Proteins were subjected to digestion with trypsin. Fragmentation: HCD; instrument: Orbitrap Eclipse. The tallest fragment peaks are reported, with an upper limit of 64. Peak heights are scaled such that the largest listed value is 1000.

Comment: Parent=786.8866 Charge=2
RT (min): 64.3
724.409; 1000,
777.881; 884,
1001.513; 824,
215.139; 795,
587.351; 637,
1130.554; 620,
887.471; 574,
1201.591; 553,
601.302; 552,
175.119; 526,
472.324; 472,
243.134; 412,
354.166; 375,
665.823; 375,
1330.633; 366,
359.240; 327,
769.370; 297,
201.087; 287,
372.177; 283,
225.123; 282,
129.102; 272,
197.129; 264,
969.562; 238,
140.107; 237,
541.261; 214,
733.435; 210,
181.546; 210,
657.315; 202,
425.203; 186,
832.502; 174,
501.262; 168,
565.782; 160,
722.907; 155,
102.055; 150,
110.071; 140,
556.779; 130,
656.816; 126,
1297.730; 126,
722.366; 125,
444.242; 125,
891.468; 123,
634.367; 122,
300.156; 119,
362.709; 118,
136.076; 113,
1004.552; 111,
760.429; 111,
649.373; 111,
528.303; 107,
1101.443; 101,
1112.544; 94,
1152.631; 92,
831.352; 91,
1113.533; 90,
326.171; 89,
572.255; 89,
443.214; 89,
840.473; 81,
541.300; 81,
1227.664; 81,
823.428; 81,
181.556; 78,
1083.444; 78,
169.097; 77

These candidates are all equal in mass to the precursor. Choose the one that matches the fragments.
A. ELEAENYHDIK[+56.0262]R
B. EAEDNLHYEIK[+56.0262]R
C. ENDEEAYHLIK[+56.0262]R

ELEAENYHDIK[+56.0262]R, listed as A.

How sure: fairly confident
Ions assigned: 724.409: y5, 777.881: precursor-H2O++, 1001.513: y7, 215.139: a2, 587.351: y4, 1130.554: y8, 887.471: y6, 1201.591: y9, 601.302: y9++, 175.119: y1, 472.324: y3, 243.134: b2, 354.166: b3-H2O, 665.823: y10++, 1330.633: y10, 359.240: y2, 201.087: int. EA, 372.177: b3, 225.123: b2-H2O, 657.315: y10-NH3++, 425.203: b4-H2O, 501.262: y7++, 565.782: y8++, 102.055: a1, 110.071: Imm-H, 556.779: y8-H2O++, 656.816: y10-H2O++, 722.366: y11++, 444.242: y6++, 136.076: Imm-Y, 1101.443: b9, 1112.544: y8-H2O, 831.352: b7-H2O, 1113.533: y8-NH3, 572.255: b5, 443.214: b4, 1083.444: b9-H2O